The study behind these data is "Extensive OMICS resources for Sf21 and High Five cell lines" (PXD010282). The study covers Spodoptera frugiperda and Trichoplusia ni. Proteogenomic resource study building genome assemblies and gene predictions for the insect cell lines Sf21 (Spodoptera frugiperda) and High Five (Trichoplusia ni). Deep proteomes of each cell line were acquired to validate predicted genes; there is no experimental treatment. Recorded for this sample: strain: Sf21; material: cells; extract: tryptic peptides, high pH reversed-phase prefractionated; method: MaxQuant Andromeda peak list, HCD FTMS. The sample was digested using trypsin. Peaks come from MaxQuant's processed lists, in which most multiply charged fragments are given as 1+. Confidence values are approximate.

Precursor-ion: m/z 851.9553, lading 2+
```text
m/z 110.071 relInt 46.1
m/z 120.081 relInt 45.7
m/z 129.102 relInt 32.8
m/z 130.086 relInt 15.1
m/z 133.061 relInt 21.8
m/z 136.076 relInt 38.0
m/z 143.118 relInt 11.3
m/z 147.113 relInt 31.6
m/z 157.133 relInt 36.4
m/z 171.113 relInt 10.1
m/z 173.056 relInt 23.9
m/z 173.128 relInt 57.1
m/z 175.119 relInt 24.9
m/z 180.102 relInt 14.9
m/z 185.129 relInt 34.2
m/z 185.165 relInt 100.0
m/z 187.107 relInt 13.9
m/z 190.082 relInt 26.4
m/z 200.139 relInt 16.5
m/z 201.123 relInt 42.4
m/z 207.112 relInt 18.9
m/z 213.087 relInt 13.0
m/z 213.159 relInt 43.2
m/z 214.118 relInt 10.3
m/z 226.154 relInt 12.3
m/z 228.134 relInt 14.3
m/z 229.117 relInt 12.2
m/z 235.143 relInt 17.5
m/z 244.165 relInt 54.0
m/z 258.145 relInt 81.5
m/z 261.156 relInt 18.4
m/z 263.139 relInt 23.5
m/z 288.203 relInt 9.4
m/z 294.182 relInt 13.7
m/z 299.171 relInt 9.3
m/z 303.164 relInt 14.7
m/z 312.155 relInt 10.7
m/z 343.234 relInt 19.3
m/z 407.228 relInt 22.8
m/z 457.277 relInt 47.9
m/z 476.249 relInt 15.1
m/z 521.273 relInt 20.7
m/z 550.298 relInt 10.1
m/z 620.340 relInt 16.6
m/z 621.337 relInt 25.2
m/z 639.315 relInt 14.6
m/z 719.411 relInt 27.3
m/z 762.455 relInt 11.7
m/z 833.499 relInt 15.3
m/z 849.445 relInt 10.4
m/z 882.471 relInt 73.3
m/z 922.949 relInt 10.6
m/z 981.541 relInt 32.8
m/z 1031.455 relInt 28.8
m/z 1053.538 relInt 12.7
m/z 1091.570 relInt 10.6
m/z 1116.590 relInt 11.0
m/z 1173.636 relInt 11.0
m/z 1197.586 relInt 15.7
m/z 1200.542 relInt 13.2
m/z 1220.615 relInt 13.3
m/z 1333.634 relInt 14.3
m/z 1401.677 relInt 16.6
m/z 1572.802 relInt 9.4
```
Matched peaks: y4 (457.277), imm(F) (120.081), a2 (157.133), b2 (185.129), y1-H2O (129.102), y1 (147.113), y2 (261.156), y1-NH3 (130.086), y11 (1220.615), y10 (1091.570), int(LAN) (299.171)
First choice: ALANLESISEAFPVNK
Reliability: 75%
Could also be: another sequence or form, 25%